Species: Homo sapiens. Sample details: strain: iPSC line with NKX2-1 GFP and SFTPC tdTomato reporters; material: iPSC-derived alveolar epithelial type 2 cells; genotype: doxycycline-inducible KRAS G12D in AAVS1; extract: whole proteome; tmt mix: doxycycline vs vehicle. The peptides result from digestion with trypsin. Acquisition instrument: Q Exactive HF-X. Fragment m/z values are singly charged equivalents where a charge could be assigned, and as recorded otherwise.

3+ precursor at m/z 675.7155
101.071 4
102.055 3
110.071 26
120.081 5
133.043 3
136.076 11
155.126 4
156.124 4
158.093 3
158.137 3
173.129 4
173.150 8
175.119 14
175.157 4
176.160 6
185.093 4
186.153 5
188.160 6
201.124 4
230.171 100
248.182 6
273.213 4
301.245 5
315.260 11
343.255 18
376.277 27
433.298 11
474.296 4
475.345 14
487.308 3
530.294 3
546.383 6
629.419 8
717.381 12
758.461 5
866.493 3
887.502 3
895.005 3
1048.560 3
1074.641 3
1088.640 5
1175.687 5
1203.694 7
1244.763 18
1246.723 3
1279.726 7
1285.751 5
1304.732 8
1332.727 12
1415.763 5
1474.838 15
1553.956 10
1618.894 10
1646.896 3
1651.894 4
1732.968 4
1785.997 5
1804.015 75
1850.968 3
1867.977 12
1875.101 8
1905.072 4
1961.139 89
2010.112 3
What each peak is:
* 101.071 = imm. Q
* 102.055 = imm. E
* 230.171 = tag ion
* 315.260 = a1
* 343.255 = b1
* 376.277 = y1
* 433.298 = y2
* 474.296 = b2
* 546.383 = y3
* 629.419 = y4-CH4SO
* 717.381 = b4
* 758.461 = y5-CH4SO
* 887.502 = y6-CH4SO
* 1074.641 = b5
* 1175.687 = a6
* 1203.694 = b6
* 1244.763 = y7-CH4SO
* 1304.732 = a7
* 1332.727 = b7
* 1415.763 = b8-CH4SO
* 1618.894 = y10-CH4SO
Top candidate: [+229.1629]-LMQDK[+229.1629]EEM[+15.9949]IGK[+229.1629]
Estimated probability: 0.99
Other contenders: none
PTMs: a TMT 6/10/11-plex tag on the N-terminus, a TMT 6/10/11-plex tag on K5, oxidation on M8 and a TMT 6/10/11-plex tag on K11; Formula: C79[13C]12H156N17[15N]3O26S2; Theoretical neutral mass: 2024.1255 Da; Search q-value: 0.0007; Neutral mass: 2024.125 Da